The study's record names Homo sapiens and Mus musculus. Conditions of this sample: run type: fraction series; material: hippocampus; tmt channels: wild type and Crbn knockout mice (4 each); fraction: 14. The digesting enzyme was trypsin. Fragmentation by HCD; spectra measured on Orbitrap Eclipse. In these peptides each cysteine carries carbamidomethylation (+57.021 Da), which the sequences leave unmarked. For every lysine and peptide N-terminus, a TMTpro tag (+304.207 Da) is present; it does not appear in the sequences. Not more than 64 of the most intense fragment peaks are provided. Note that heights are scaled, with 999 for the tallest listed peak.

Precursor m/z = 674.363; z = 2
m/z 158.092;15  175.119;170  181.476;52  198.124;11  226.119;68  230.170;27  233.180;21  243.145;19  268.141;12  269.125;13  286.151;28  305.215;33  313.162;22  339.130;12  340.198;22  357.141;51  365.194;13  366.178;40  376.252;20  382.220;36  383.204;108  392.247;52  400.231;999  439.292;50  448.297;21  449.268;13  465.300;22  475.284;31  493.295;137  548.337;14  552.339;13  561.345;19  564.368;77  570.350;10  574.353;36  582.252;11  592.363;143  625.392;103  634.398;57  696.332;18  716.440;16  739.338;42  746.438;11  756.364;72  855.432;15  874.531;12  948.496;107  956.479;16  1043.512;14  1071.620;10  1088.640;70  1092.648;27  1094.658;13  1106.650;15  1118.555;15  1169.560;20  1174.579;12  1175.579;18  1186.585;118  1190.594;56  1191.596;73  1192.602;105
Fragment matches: 175.119 (y1) | 400.231 (y3) | 756.364 (y7) | 855.432 (y8) | 956.479 (y9) | 392.247 (b1) | 493.295 (b2) | 592.363 (b3) | 746.438 (b5) | 948.496 (b7) | 158.092 (y1-NH3) | 286.151 (y2-NH3) | 382.220 (y3-H2O) | 383.204 (y3-NH3) | 739.338 (y7-NH3) | 475.284 (b2-H2O) | 574.353 (b3-H2O) | 465.300 (a2) | 564.368 (a3) | 198.124 (internal PQ-CO) | 226.119 (internal PQ) | 357.141 (internal PGSD) | 582.252 (internal PGSDPQ) | 305.215 (whole tag)
ID: STVPGSDPQR [0.99]
PTMs: only the fixed ones; Chemical formula: C50[13C]7H95N15[15N]2O20; Neutral mass: 1346.711 Da